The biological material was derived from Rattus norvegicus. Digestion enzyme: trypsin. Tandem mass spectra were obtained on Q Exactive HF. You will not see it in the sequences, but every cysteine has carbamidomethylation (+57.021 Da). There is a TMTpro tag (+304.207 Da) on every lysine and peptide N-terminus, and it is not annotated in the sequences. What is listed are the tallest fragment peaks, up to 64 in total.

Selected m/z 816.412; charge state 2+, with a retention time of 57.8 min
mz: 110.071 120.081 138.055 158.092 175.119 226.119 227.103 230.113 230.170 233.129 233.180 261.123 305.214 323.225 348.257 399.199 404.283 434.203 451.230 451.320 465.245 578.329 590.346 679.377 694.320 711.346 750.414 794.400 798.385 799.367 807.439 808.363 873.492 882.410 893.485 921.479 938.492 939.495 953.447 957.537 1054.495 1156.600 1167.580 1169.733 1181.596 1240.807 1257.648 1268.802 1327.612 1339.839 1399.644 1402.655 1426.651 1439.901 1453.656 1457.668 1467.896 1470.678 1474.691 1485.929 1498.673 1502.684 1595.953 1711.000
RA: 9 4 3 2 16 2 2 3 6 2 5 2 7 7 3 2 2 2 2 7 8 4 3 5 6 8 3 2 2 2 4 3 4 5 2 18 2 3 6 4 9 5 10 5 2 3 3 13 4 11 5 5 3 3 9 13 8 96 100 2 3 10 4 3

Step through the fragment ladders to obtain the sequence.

The precursor appears at m/z 816.412 with charge 2+; its neutral mass is 1630.809 Da.

Take water plus a proton (19.018) as the start and read the y series from the C-terminus:
y1 175.119: +156.101 = R
y3 451.230: +276.111 = perhaps E + F (order unknown)
y5 711.346: +260.116 = perhaps L/I + M(+15.99), or P + Y (order unknown)
y7 882.410: +171.064 = perhaps G + N (order unknown)
y8 953.447: +71.037 = A
y9 1054.495: +101.048 = T
y10 1167.580: +113.085 = L/I
Gap from the last y ion to MH+: 464.24 = C(+57.02) with the terminal +304.21

The b series is read from the N-terminus and starts from a proton (1.007):
b1 465.245: +464.238 = C(+57.02) with the terminal +304.21
b2 578.329: +113.084 = L/I
b3 679.377: +101.048 = T
b4 750.414: +71.037 = A
b5 807.439: +57.025 = G
b6 921.479: +114.040 = N
b8 1181.596: +260.117 = perhaps L/I + M(+15.99), or P + Y (order unknown)
Difference between MH+ less water and the last b ion: 432.21 = a stretch of undetermined residues

Reading, N- to C-terminus: CLTAGN[260.117][276.111]R (unresolved stretches are given as masses). Leu and Ile weigh the same, so both are written L.

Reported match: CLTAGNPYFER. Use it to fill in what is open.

260.117 Da is PY, whose residues add up to 260.116.
276.111 Da is FE, whose residues add up to 276.111.
The whole peptide comes to 1630.810 Da, against 1630.809 measured.

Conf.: 0.99
Marked peaks: 120.081 [immonium F] | 158.092 [y1-NH3] | 175.119 [y1] | 230.113 [internal TAG] | 305.214 [cleaved tag] | 434.203 [y3-NH3] | 451.230 [y3] | 465.245 [b1] | 578.329 [b2] | 679.377 [b3] | 694.320 [y5-NH3] | 711.346 [y5] | 750.414 [b4] | 807.439 [b5] | 808.363 [y6-NH3] | 882.410 [y7] | 893.485 [a6] | 921.479 [b6] | 953.447 [y8] | 1054.495 [y9] | 1167.580 [y10] | 1181.596 [b8]